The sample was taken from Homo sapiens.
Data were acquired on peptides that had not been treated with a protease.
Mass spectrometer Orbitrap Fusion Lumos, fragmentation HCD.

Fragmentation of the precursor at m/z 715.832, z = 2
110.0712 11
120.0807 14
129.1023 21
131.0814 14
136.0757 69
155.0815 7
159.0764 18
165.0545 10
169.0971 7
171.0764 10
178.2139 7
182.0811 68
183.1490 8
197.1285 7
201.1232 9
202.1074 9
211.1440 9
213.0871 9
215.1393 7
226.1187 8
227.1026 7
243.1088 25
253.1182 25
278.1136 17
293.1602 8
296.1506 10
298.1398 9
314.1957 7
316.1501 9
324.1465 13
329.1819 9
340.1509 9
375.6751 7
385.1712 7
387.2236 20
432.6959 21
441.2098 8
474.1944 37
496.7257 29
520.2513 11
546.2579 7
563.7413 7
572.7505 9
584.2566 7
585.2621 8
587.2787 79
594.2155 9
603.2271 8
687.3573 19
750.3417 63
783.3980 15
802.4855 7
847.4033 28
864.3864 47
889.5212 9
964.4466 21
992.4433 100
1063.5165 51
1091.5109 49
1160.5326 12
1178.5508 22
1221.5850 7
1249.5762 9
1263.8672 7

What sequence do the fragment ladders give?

In neutral form, the 2+ precursor at m/z 715.832 has a mass of 1429.649 Da.

y ladder as read from the C-terminus, with water plus a proton (19.018) as the base:
y1 182.0811: +163.0633 = Y
y2 253.1182: +71.0371 = A
y3 340.1509: +87.0327 = S
How far from the last y ion to MH+? 1090.51 = an unassigned stretch

Reading from the N-terminal end, the b series starts at a proton (1.007):
b(n) 474.1944: +473.1871 = an unassigned stretch
b(n) 587.2787: +113.0843 = L/I
b(n) 750.3417: +163.0630 = Y
b(n) 864.3864: +114.0447 = N
b(n) 992.4433: +128.0569 = Q
b(n) 1091.5109: +99.0676 = V
b(n) 1178.5508: +87.0399 = S
b(n) 1249.5762: +71.0254 = A
From the end of the b ladder to the whole peptide (MH+, less water): 163.07 = Y

That gives {473.1871}LYNQVSAY; these steps do not settle the rest. L stands for leucine or isoleucine, which have the same mass.

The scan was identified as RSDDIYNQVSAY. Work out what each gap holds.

RSDD weighs 473.187, for the gap of 473.1871.
The whole peptide comes to 1429.647 Da, against 1429.649 measured.

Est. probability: 0.99
Peak labels: 992.4433: b8, 587.2787: b5, 136.0757: imm(Y), 182.0811: y1, 750.3417: b6, 1063.5165: a9, 1091.5109: b9, 864.3864: b7, 474.1944: b4, 496.7257: b8(2+), 243.1088: internal NQ, 253.1182: y2, 1178.5508: b10, 964.4466: a8, 432.6959: b7(2+), 159.0764: internal SA, 278.1136: internal YN, 131.0814: internal SA-CO, 1160.5326: b10-H2O, 1249.5762: b11, 340.1509: y3, 375.6751: b6(2+), 1221.5850: a11, 546.2579: b9(2+)